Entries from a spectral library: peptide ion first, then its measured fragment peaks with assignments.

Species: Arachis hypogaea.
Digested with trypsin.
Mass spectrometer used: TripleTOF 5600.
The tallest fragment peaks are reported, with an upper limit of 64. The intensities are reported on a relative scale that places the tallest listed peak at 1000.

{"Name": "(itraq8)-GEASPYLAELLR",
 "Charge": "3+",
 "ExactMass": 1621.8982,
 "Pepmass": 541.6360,
 "x": [136.0779,143.1025,145.1059,147.1099,153.1105,155.0863,157.1000,157.1364,158.0939,175.1227,185.1299,201.0893,201.1865,215.1418,219.1919,233.1303,261.1232,271.1807,277.1527,288.2086,304.2156,305.2170,314.1713,325.1808,362.2321,376.2417,384.2599,401.2864,419.2539,427.2518,447.2811,447.2950,451.3178,463.2788,491.2726,530.3206,530.3408,534.3253,562.2903,562.3113,562.3273,584.3500,601.3458,601.3683,618.3471,621.3499,631.3000,631.3296,631.3353,649.3312,649.3538,712.4048,714.4239,714.4564,715.4438,716.4259,877.4788,877.5255,878.5035,909.4387,909.4749,974.5629,974.6000,975.5850],
 "I": [261,77,131,130,89,83,89,84,161,564,119,184,223,108,196,565,267,174,94,101,77,89,249,77,416,178,76,344,153,101,126,78,107,338,1000,233,209,83,403,424,246,96,358,862,99,155,137,636,91,503,240,83,295,446,131,87,171,220,94,225,92,208,107,100],
 "ann": ["imm Y","","","","","","","","y1-NH3","","internal LA","","","","","internal PY-CO","internal PY","y2-NH3","internal YL","y2","","","internal LAE","","b1","","y3-NH3","y3","","internal LAEL","","","","a2","b2","y4","","a3","","b3","","y5-NH3","","y5","","a4","","","y11++","","b4","","","y6","","","","y7","","","b6","y8","",""]}
Probability correct: 99%

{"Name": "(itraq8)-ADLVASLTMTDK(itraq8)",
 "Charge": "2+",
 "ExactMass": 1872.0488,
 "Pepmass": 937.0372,
 "x": [136.0747,141.0972,145.1010,145.1120,147.1070,159.0894,160.0901,163.1106,175.1136,175.1225,186.1054,189.0922,201.1824,213.0876,219.1968,255.0895,288.2045,305.2074,370.1704,376.2539,379.1655,380.1661,398.1575,409.1877,418.2928,451.3109,491.2591,491.2819,518.3443,546.3503,546.3676,566.3450,604.3400,604.3677,616.3350,645.4240,702.4344,703.4160,703.4542,728.4515,746.4695,759.3376,774.4700,817.5207,861.4882,866.4207,866.4441,876.5310,886.4982,886.5215,886.5631,904.5119,904.5409,918.4649,956.5831,965.4908,1049.5750,1050.5989,1067.6156,1093.5532,1093.6095,1170.6117,1256.6349,1343.6542],
 "I": [690,246,263,324,284,266,208,345,345,386,212,263,784,427,223,281,1000,446,192,283,181,185,206,179,760,853,536,659,181,794,222,182,182,384,202,509,177,241,202,262,428,201,273,283,180,485,467,192,203,507,182,260,182,201,191,730,357,354,304,424,172,271,245,219],
 "ann": ["","","","","","","","","","","","","","","","","","","","b1","","","","","","y1","","b2","","","","y2","","b3","","","","b4","","","a5","","b5","","b6","","","","","","","","","","b7-H2O","","","","","","","y8","",""]}
Probability correct: 99%

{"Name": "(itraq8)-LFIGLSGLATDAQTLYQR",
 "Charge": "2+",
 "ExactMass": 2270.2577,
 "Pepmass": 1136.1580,
 "x": [141.0943,143.1019,145.1081,175.1194,201.1800,219.1919,245.1292,272.1728,305.2111,341.1447,358.1988,390.2921,418.2969,451.3104,451.3292,466.2405,491.2711,537.3560,547.3036,565.3403,565.3586,565.3934,571.2338,579.3227,598.3731,650.4470,662.3226,678.4333,678.4631,729.4291,735.4564,812.3704,834.3917,834.4336,848.5552,868.3805,879.4284,879.4599,879.4812,947.4731,947.4942,947.5229,981.4707,981.5029,1046.5498,1046.5798,1074.4827,1074.5298,1075.5094,1094.5397,1117.5885,1132.5615,1165.6051,1166.5599,1166.5836,1330.6775,1336.7179,1414.6271,1423.6783,1423.7142,1423.7776,1445.6897,1445.7534,1640.8069],
 "I": [115,180,230,166,166,172,122,157,340,187,108,124,1000,232,145,115,210,122,165,334,782,108,135,137,125,185,165,439,252,208,239,106,230,108,231,210,212,377,690,145,144,128,273,115,180,209,324,253,136,200,215,129,216,151,158,104,150,121,255,245,179,144,194,141],
 "ann": ["","","","y1","","","","","intact tag","","","","b1","","","y3","","","","","b2","","","y4","","a3","","","","","b4","","","","b5","","","y7","","","","","","","","","","","","","","","","","y10","","","","","y13","","","",""]}
Probability correct: 99%

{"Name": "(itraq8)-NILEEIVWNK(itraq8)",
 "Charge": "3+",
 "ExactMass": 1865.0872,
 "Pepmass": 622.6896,
 "x": [102.0565,127.0859,130.0669,132.0801,136.0750,141.0981,143.1025,145.0992,145.1092,147.1099,159.0919,170.0626,187.0833,201.1830,203.1836,205.1899,215.1404,219.1939,221.1970,241.0786,241.0918,243.1353,259.0926,284.1028,284.1496,286.1582,305.2136,330.1478,391.2547,418.2507,419.2512,451.3149,504.3248,504.3447,532.3373,548.3322,548.3512,565.3577,565.3893,576.3229,617.4221,645.4194,645.4225,646.4117,746.4462,746.4681,751.4070,751.4308,751.4586,774.4617,775.4413,775.4866,850.4935,850.5347,875.4954,875.5244,903.4878,903.5166,904.5426,1016.5597,1016.6027,1017.5821,1115.6456,1115.6860],
 "I": [65,58,122,116,40,114,98,52,102,80,580,106,52,353,94,46,65,253,70,39,48,98,138,51,59,54,109,118,50,39,1000,285,77,198,860,79,40,452,62,71,74,393,62,67,38,53,78,283,135,537,72,42,76,57,59,85,458,710,71,92,241,55,89,42],
 "ann": ["","","","","","","","","","","imm W","","","","","","","","","internal EE-H2O","","","internal EE","","","","intact tag","","a1","","b1","y1","","a2","b2","y2-NH3","","y2","","","a3","","b3","","","a4","","y3","","b4","","","y4","","","","","b5","","","b6","","b7",""]}
Probability correct: 99%